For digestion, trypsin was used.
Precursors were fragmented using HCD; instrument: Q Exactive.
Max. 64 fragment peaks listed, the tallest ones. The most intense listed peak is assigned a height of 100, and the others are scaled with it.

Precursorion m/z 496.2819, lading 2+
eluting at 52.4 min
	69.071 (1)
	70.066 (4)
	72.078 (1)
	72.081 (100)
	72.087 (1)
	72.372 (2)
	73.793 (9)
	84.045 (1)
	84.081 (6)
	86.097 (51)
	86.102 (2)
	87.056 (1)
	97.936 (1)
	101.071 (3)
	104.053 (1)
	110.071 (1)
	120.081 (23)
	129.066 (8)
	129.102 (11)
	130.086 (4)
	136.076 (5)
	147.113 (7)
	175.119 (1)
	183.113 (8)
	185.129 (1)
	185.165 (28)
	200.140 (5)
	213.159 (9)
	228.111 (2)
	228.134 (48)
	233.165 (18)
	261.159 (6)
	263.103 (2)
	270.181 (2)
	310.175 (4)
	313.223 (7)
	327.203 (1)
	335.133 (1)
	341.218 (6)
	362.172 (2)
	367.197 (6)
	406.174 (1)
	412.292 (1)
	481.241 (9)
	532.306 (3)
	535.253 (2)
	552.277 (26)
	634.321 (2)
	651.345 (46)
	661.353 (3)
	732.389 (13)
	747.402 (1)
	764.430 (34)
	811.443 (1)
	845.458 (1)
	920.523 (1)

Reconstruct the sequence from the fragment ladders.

The precursor at m/z 496.2819, charge 2+, has a neutral mass of 990.549 Da.

Series: y; read from: C-terminus; start: water plus a proton (19.018):
y1 147.113: +128.095 = K
y2 310.175: +163.062 = Y
y3 367.197: +57.022 = G
y4 481.241: +114.044 = N
y5 552.277: +71.036 = A
y6 651.345: +99.068 = V
y7 764.430: +113.085 = L/I
y? 920.523: +156.093 = tentatively R, or G + V, order unknown
The last y ion falls 71.03 short of MH+, which corresponds to A

b ions in order from the N-terminus, measured from a proton (1.007):
b? 129.066: +128.059 = tentatively Q, or A + G, order unknown
b? 228.134: +99.068 = V
b? 341.218: +113.084 = L/I
b? 845.458: +504.240 = a stretch that the mass alone does not identify
Interval from the last b ion to the full peptide (MH+ less H2O): 128.09 = K

Between the cleavages of b 129.066 and y 920.523, by the precursor mass: 57.03 = G

Matched peptide: AGVIVANGYK. Calculated mass: 990.550 Da. Telling L from I takes more than these masses.

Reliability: near certain
Marked peaks:
m/z 72.081: V immonium
m/z 84.081: K-NH3 immonium
m/z 86.097: L/I immonium
m/z 87.056: N immonium
m/z 101.071: a2
m/z 129.066: b2
m/z 129.102: y1-H2O
m/z 130.086: y1-NH3
m/z 136.076: Y immonium
m/z 147.113: y1
m/z 185.165: int(VI-CO)
m/z 200.140: a3
m/z 213.159: int(VI)
m/z 228.134: b3
m/z 270.181: int(GVI)
m/z 310.175: y2
m/z 313.223: a4
m/z 335.133: int(NGY)
m/z 341.218: b4
m/z 367.197: y3
m/z 406.174: int(ANGY)
m/z 481.241: y4
m/z 535.253: y5-NH3
m/z 552.277: y5
m/z 634.321: y6-NH3
m/z 651.345: y6
m/z 747.402: y7-NH3
m/z 764.430: y7
m/z 845.458: b9
m/z 920.523: y9